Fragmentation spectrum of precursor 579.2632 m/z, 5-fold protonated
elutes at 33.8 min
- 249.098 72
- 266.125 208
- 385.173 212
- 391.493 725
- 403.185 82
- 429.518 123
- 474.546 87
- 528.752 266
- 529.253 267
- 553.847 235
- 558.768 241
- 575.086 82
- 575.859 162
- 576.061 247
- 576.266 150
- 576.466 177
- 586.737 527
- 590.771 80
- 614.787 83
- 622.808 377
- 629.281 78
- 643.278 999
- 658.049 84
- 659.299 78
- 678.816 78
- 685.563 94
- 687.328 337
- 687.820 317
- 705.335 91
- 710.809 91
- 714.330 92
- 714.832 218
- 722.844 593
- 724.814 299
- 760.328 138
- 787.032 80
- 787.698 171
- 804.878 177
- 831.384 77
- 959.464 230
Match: HQHMHDRDDLYAEQMEREMRHK
Posterior probability: 0.90
Modified residues: none
Chemical formula: C118H182N42O38S3
Error: +1.2 ppm
Share of listed intensity explained: 66%
Cleavages seen: 9 of 21
Protein match: FACT complex subunit SPT16 (SUPT16H, Q9Y5B9)
Residues: 754-775
Observed mass: 2891.280 Da
Order not shown by the fragments: H1-Q2, H5-D9, M15-K22
Annotated peaks: {"b_2-NH3": 249.098, "b_2": 266.125, "b_3-H2O": 385.173, "b_9+++": 391.493, "b_3": 403.185, "y_8++": 558.768, "precursor-NH3^5": 575.859, "precursor-NH3^5 13C": 576.061, "precursor-NH3^5 13C2": 576.266, "precursor-NH3^5 13C3": 576.466, "b_9++": 586.737, "y_9++": 622.808, "b_10++": 643.278, "y_10-NH3++": 678.816, "y_10++": 687.328, "y_11-NH3++": 714.330, "y_11++": 722.844, "b_11++": 724.814, "b_12++": 760.328, "y_18+++": 787.032}

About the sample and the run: The sample was obtained from Homo sapiens. Sample conditions: strain: U2OS; treatment: hydroxyurea; time: 2 h; extract: His10-SUMO-2 conjugate purification (denaturing). Peptides were generated by digestion with trypsin. Fragmented using HCD.